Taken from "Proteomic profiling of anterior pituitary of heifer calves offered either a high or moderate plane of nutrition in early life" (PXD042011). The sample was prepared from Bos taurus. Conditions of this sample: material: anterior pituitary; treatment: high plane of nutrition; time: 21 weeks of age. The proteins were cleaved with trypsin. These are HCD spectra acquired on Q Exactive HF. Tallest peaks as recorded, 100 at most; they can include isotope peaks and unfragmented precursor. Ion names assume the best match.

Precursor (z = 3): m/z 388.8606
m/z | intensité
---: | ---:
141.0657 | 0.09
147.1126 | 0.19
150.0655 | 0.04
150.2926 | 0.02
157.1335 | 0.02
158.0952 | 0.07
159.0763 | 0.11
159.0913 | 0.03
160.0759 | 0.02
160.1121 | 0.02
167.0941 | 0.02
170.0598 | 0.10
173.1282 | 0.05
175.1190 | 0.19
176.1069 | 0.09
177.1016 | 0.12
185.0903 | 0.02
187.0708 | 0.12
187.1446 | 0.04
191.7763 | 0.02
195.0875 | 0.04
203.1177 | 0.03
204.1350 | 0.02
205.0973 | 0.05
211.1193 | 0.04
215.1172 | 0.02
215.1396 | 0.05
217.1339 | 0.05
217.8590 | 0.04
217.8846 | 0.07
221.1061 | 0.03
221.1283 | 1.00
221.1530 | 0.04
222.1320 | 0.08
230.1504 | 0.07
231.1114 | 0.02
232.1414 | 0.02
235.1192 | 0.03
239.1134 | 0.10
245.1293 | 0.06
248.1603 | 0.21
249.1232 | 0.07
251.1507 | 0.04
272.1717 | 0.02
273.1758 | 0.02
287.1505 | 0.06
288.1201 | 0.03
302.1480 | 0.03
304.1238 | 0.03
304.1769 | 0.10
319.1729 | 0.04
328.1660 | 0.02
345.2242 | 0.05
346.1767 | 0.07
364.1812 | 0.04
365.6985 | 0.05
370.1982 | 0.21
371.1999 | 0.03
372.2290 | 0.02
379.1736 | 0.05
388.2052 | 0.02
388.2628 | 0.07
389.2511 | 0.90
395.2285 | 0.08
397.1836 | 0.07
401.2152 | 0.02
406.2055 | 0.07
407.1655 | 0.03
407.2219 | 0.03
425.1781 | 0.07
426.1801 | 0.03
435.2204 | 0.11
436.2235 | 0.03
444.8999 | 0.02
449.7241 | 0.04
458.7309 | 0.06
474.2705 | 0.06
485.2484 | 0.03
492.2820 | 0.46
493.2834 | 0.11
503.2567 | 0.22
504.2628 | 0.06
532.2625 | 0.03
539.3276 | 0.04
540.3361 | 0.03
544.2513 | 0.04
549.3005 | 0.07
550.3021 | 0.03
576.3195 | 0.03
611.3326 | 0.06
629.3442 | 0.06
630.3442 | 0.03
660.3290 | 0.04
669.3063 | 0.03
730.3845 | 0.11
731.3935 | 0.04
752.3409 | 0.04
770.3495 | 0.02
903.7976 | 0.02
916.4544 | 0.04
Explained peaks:
147.11: y1
159.08: int(GE-CO)
177.10: int(FG-CO)
187.07: int(GE)
205.10: int(FG)
211.12: int(TH-CO)
217.13: int(PF-CO)
221.13: a2
222.13: a2 13C
230.15: y2-H2O
231.11: b2-H2O
235.12: int(HP)
239.11: int(TH)
245.13: int(PF)
248.16: y2
249.12: b2
287.15: y7^3
288.12: int(GET)
328.17: int(PFT-H2O)
346.18: int(PFT)
365.70: y6^2
395.23: y3
425.18: int(GETH)
426.18: int(GETH) 13C
449.72: y8-H2O^2
458.73: y8^2
474.27: y4-H2O
492.28: y4
493.28: y4 13C
532.26: y9^2
611.33: y5-H2O
629.34: y5
630.34: y5 13C
730.38: y6
731.39: y6 13C
752.34: b7-H2O
770.35: b7
916.45: y8
Best match: TFGETHPFTK
Reliability: 0.99
Mass error: -1.0 ppm
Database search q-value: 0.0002
Taxon: Bos taurus
Residues the ladder does not order: none